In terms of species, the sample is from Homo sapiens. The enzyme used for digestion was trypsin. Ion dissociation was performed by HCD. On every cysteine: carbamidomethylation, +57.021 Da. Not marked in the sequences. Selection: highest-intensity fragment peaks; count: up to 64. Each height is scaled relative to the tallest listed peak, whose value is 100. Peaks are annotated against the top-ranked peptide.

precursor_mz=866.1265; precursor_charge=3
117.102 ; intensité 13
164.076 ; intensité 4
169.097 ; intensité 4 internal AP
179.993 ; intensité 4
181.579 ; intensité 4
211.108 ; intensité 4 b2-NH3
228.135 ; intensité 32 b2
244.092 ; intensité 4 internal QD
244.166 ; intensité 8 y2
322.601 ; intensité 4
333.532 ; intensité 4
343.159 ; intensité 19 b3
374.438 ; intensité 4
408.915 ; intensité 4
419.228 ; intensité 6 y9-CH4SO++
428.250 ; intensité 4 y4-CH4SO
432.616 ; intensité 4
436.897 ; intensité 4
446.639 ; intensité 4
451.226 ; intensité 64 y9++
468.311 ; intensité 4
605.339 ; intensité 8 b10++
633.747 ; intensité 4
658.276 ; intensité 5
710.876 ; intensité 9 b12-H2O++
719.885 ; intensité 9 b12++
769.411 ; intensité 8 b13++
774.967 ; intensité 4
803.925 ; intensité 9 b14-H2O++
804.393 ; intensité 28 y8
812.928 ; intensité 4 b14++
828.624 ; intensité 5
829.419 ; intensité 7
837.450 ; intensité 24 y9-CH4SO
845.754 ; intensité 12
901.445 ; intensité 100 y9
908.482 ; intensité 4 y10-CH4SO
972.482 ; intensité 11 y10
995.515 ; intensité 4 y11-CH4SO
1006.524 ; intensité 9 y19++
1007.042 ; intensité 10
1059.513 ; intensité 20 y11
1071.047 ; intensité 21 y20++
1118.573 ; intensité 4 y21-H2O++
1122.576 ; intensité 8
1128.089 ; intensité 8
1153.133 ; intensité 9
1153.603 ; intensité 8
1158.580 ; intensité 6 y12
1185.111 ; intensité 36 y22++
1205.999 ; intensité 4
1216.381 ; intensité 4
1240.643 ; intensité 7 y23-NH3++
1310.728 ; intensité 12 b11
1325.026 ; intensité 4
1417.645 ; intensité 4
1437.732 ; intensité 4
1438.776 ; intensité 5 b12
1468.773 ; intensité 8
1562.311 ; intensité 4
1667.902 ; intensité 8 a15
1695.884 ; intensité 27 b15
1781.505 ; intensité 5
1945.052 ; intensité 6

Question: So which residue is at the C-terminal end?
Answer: Lysine [K].

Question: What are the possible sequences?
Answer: VQDLENQLRITQVSAPPAGSM[Oxidation]TPK
Confidence: 0.90

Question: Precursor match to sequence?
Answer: Since the calculated m/z is 866.1182, the error works out to +9.6 ppm.